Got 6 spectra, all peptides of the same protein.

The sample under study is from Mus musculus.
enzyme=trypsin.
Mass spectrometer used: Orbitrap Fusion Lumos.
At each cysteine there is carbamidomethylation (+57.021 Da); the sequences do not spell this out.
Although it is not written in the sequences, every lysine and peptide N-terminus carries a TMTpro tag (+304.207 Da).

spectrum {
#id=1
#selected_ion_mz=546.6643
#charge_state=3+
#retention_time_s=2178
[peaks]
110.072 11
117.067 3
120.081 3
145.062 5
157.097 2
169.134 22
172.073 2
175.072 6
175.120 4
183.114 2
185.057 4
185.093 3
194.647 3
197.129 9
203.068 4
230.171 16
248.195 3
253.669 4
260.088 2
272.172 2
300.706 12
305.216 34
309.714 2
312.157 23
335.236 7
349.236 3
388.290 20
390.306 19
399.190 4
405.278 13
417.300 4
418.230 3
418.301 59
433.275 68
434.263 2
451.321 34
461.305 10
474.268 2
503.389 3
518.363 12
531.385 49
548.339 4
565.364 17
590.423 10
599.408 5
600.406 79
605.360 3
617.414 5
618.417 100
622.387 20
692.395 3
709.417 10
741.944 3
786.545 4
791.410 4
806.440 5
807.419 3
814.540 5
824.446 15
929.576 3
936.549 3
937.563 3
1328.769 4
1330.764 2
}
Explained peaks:
618.42  b3
600.41  b3-H2O
418.30  b1
531.39  b2
451.32  y1
305.22  intact tag
312.16  PVD internal
169.13  PV-CO internal
622.39  y3
390.31  a1
565.36  y2
824.45  y5
590.42  a3
709.42  y4
197.13  PV internal
175.07  DS-CO internal
145.06  SG internal
806.44  y5-H2O
814.54  b5
548.34  y2-NH3
185.06  DS-H2O internal
786.55  a5
203.07  DS internal
399.19  SPVD internal
185.09  SP internal
605.36  y3-NH3
503.39  a2
692.40  y4-NH3
807.42  y5-NH3
117.07  SG-CO internal
172.07  GN internal
260.09  DSG internal
157.10  SP-CO internal
Peptide candidates:
1) ILSPVDSGNK: 99%

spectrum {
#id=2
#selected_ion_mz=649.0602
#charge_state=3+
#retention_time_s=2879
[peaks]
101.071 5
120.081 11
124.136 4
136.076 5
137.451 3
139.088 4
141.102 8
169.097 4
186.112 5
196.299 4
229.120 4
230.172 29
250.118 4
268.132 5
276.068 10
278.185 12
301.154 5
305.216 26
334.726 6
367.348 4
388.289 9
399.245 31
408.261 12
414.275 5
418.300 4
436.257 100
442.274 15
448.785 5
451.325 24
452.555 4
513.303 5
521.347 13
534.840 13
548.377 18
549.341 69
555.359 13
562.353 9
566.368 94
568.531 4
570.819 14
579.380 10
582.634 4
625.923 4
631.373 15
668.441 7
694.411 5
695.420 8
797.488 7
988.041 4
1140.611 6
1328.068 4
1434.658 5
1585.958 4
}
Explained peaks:
399.25  b4++
305.22  intact tag
451.33  y1
442.27  b1
570.82  b7++
555.36  b2
278.19  b2++
579.38  y2
562.35  y2-NH3
668.44  b3
797.49  b4
334.73  b3++
1140.61  b7
101.07  immonium Q
448.79  b5++
414.28  a1
513.30  b6++
Peptide candidates:
1) HLLEVEDLLQK: 99%

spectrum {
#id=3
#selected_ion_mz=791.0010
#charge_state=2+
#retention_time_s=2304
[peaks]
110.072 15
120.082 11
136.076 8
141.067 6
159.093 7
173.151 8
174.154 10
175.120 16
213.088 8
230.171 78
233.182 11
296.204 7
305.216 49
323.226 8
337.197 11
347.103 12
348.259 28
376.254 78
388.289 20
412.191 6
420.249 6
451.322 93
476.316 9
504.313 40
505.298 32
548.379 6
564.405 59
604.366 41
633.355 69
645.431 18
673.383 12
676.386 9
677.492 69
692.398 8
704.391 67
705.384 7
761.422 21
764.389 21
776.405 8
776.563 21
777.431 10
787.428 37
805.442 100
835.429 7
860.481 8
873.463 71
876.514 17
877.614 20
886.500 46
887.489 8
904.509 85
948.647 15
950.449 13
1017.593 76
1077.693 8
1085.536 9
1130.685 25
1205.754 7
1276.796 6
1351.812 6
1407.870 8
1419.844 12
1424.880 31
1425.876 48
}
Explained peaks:
805.44  b5
451.32  y1
904.51  b6
376.25  b1
1017.59  b7
677.49  y3
633.36  b3
704.39  b4
564.41  y2
305.22  intact tag
886.50  b6-H2O
504.31  b2
787.43  b5-H2O
348.26  a1
1130.69  b8
776.56  y4
877.61  y5
876.51  a6
948.65  y6
476.32  a2
887.49  b6-NH3
1077.69  y7
1205.75  y8
Peptide candidates:
1) AQEATVLLK: 99%

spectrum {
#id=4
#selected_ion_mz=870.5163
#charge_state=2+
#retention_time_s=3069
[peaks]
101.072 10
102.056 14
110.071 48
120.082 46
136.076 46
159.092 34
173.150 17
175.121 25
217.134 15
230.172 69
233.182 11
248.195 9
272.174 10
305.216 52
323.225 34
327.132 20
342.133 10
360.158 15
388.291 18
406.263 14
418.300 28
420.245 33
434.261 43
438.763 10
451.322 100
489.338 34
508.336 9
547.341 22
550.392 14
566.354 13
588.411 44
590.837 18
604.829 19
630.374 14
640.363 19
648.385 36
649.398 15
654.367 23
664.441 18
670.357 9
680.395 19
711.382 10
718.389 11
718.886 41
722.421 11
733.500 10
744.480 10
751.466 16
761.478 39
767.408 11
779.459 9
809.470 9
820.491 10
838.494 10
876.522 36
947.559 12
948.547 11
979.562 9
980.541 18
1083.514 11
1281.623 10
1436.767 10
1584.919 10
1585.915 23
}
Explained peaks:
451.32  y1
305.22  intact tag
434.26  b1
761.48  b4
648.39  b3
159.09  immonium W
547.34  b2
680.40  y3
102.06  immonium E
630.37  b3-H2O
406.26  a1
566.35  y2
947.56  b5
979.56  y5
Peptide candidates:
1) ELTLWINDK: 99%

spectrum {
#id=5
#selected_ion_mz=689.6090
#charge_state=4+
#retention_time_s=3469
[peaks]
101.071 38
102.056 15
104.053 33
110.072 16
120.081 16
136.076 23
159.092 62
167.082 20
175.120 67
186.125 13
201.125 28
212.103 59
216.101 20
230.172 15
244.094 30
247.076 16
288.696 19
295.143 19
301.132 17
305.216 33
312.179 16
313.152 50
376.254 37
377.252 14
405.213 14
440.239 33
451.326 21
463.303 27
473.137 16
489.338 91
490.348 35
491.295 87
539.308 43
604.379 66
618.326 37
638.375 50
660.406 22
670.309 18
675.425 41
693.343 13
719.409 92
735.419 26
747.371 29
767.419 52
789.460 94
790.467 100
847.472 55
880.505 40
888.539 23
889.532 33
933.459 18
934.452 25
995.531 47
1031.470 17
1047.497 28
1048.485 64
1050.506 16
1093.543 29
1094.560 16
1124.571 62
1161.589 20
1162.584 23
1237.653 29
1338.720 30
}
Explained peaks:
719.41  b3
491.30  b1
175.12  y1
604.38  b2
1124.57  y9
159.09  immonium W
212.10  PN internal
847.47  b4
767.42  y6
313.15  PNT internal
638.38  y5
995.53  y8
539.31  y4
880.51  y7
101.07  immonium Q
440.24  y3
104.05  immonium M
305.22  intact tag
1338.72  y11
244.09  DQ internal
1093.54  b6
1237.65  y10
463.30  a1
216.10  NT internal
295.14  PNT-H2O internal
670.31  PNTLED internal
312.18  y2
247.08  MD internal
110.07  immonium H
102.06  immonium E
Peptide candidates:
1) WLDQMDIPNTLEDLEVVQHR: 99%

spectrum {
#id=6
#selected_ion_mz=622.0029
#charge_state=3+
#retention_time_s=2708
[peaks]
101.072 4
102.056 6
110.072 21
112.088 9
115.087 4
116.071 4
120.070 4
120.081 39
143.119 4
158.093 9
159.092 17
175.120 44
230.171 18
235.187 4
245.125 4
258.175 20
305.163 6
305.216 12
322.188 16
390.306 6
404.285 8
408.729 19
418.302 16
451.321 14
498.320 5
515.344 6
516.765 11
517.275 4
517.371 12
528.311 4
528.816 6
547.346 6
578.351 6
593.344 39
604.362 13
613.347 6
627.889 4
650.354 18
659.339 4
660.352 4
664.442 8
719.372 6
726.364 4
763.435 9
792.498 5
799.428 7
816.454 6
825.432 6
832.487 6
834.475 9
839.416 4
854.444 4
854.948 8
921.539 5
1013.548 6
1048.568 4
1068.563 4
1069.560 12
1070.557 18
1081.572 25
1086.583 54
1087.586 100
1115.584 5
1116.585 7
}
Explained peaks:
175.12  y1
258.18  y4++
408.73  y6++
159.09  immonium W
418.30  b1
604.36  b3
305.22  intact tag
516.77  y8++
112.09  immonium R-NH3
158.09  y1-NH3
799.43  y6-NH3
390.31  a1
102.06  immonium E
832.49  b5
816.45  y6
547.35  b2
515.34  y4
613.35  y5-NH3
498.32  y4-NH3
659.34  y11++
1048.57  b7
Peptide candidates:
1) LEGLDTDWDALRR: 99%
Likely interfering peptide: IVFQEFR (2+, m/z 621.87): y2 322.19, b2 517.37, b3 664.44, y5 726.36, b4 792.50, y6 825.43, b5 921.54

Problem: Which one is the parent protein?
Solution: Spectrin beta chain, erythrocytic (Sptb, P15508).